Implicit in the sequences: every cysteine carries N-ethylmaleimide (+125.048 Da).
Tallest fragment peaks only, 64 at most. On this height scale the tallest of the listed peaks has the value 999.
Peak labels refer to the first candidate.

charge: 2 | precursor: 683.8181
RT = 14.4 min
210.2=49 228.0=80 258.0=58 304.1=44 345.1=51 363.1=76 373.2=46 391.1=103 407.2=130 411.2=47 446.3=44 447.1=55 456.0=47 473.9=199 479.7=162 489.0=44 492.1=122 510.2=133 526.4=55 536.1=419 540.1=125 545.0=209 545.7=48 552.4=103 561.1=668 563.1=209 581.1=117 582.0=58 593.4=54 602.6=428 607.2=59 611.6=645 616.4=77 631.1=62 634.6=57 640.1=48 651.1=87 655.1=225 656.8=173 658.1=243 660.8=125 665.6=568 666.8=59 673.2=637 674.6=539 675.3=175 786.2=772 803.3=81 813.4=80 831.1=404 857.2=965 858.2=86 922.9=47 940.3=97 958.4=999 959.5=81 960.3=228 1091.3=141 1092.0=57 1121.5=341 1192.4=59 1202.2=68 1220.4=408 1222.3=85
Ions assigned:
- 407.2: y_3
- 536.1: y_4
- 673.2: y_5
- 786.2: y_6
- 857.2: y_7
- 958.4: y_8
- 479.7: y_8++
- 1121.5: y_9
- 561.1: y_9++
- 611.6: y_10++
- 510.2: b_5
- 581.1: b_6
- 960.3: b_9
- 1091.3: b_10
- 1220.4: b_11
- 258.0: y_2-H2O
- 940.3: y_8-H2O
- 552.4: y_9-H2O++
- 228.0: b_3-H2O
- 391.1: b_4-H2O
- 492.1: b_5-H2O
- 563.1: b_6-H2O
- 803.3: a_8
- 1192.4: a_11
- 655.1: y_5-H2O or y_11++
- 674.6: precursor-H2O++
- 582.0: b_6 isotope
- 858.2: y_7 isotope
- 959.5: y_8 isotope
Best hit: GSTYTALHEMEK (99%)
Formula: C58H91N15O21S; Calculated monoisotopic mass: 1365.6235 Da; Bonds covered: 10 of 11; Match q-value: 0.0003

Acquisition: Protease: trypsin. Acquisition: CID on Orbitrap Fusion Lumos. MS2 resolution: low (0.5 m/z tolerance).